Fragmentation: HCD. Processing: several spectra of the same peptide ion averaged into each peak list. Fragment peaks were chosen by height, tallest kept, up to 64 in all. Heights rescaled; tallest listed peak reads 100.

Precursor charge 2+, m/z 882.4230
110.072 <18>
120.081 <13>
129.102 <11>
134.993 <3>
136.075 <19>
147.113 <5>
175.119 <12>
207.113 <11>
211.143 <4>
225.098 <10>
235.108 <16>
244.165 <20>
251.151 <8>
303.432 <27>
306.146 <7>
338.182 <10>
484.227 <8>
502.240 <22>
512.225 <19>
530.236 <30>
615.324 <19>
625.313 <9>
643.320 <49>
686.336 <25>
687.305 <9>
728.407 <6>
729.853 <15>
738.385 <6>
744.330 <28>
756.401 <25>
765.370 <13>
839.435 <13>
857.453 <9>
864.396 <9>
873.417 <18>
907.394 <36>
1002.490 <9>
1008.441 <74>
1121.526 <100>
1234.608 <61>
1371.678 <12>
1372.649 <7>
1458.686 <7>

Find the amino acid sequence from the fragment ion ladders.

The precursor's neutral mass is 1762.831 Da, given m/z 882.4230 and charge 2+.

y series | from C-terminus | start H2O + H+ (19.018):
y1 175.119: +156.101 = R
y2 338.182: +163.063 = Y
y? 687.305: +349.123 = a gap consistent with W + Y
y? 744.330: +57.025 = G
y? 907.394: +163.064 = Y
y? 1008.441: +101.047 = T
y? 1121.526: +113.085 = L/I
y? 1234.608: +113.082 = L/I
y? 1371.678: +137.070 = H
Last y -> MH+ (whole peptide): 392.16 = residues not identified by this step

The b-ion series, read from the N-terminus, with a start of 1.007 (one proton):
b2 235.108: +234.101 = a gap consistent with A + Y, or F + S, or H + P
b3 306.146: +71.038 = A
b5 530.236: +224.090 = a gap consistent with H + S
b6 643.320: +113.084 = L/I
b7 756.401: +113.081 = L/I
b8 857.453: +101.052 = T

b 306.146 plus y 1371.678 differs from the neutral mass plus two protons by 87.02 = S

Combined: <234.101>ASHLLTYG<349.123>YR. These steps give only the mass of each gap. I and L are not distinguished.

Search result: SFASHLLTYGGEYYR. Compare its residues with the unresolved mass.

Gap 234.101 -> SF (234.100)
Gap 349.123 -> GEY (349.127)
Peptide mass: 1762.831 Da (calculated).

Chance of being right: 99%
Peak assignments: 110.07 -> immonium H; 120.08 -> immonium F; 136.08 -> immonium Y; 175.12 -> y1; 207.11 -> a2; 225.10 -> int. SH; 235.11 -> b2; 251.15 -> int. HL; 306.15 -> b3; 338.18 -> y2; 502.24 -> a5; 512.23 -> b5-H2O; 530.24 -> b5; 615.32 -> a6; 625.31 -> b6-H2O; 643.32 -> b6; 686.34 -> y11++; 687.31 -> y5; 728.41 -> a7; 729.85 -> y12++; 738.39 -> b7-H2O; 744.33 -> y6; 756.40 -> b7; 765.37 -> y13++; 839.44 -> b8-H2O; 857.45 -> b8; 873.42 -> precursor-H2O++; 907.39 -> y7; 1008.44 -> y8; 1121.53 -> y9; 1234.61 -> y10; 1371.68 -> y11; 1458.69 -> y12